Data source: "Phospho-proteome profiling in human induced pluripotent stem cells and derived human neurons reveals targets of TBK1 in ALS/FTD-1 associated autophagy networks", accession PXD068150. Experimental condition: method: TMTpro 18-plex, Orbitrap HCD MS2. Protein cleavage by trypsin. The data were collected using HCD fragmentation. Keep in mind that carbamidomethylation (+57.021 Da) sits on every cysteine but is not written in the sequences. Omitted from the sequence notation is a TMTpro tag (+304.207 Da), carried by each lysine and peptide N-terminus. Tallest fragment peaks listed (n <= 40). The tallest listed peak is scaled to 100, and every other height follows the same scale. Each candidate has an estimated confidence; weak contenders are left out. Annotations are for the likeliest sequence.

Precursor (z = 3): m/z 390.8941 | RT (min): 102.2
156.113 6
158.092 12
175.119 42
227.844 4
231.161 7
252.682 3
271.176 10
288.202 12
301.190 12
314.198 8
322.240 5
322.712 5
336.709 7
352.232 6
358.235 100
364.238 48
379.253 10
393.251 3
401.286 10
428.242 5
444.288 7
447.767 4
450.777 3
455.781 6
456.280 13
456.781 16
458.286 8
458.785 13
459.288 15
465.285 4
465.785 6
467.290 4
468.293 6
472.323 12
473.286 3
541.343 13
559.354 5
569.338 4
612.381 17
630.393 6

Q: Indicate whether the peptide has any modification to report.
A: Yes, the peptide has phosphorylation on S3.

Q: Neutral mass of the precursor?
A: The expression (m/z − 1.00728) × 3 evaluates to 1169.660 Da.

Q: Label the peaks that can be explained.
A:
158.092 y1-NH3
175.119 y1
231.161 b1++
271.176 y2-NH3
288.202 y2
301.190 b3-H3PO4++
336.709 b4-H3PO4++
358.235 prec-H3PO4+++
393.251 b5-H3PO4++
401.286 y3
472.323 y4
541.343 y5-H3PO4
612.381 y6-H3PO4

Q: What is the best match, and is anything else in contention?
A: RAS(ph)AILR - highly likely, 95%

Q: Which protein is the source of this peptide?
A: Large ribosomal subunit protein eL28 (RPL28, P46779), residues 113 to 119.

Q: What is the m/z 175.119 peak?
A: m/z: 175.119 | Ion: y1 | Description: the last residue (R), charge 1+